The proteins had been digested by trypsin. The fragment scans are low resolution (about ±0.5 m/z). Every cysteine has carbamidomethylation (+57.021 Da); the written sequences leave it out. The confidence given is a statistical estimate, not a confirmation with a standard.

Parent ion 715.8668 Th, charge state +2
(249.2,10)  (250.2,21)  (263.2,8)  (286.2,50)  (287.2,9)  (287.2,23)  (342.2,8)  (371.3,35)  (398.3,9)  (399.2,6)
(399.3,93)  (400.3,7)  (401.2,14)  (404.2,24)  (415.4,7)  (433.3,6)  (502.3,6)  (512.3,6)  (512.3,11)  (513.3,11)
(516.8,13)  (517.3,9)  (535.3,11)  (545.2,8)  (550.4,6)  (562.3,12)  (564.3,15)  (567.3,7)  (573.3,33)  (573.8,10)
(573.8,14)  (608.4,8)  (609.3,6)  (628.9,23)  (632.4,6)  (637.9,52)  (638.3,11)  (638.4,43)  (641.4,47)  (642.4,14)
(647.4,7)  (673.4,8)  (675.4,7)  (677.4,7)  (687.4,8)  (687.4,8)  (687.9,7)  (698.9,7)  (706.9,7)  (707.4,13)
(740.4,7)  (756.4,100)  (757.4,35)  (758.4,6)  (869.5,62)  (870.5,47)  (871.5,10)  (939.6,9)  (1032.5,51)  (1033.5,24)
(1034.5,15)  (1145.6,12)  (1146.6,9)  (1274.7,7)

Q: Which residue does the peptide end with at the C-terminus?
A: The residue is arginine (R).

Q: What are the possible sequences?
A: GVEIYIDELHSR
Posterior probability: 99%
Next best: -

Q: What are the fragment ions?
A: b3 (286.2) | a4 (371.3) | y3 or b4 (399.3) | y4 (512.3) | y8++ (516.8) | b5 (562.3) | y9-H2O++ (564.3) | y9++ (573.3) | b11++ or y10-H2O++ (628.9) | y10++ (637.9) | y5 (641.4) | y5 isotope (642.4) | a6 (647.4) | b6 (675.4) | y11++ (687.4) | p-H2O++ (706.9) | y6 (756.4) | y6 isotope (757.4) | y7 (869.5) | y8 (1032.5) | y8 isotope (1033.5) | y9 (1145.6) | y9 isotope (1146.6) | y10 (1274.7)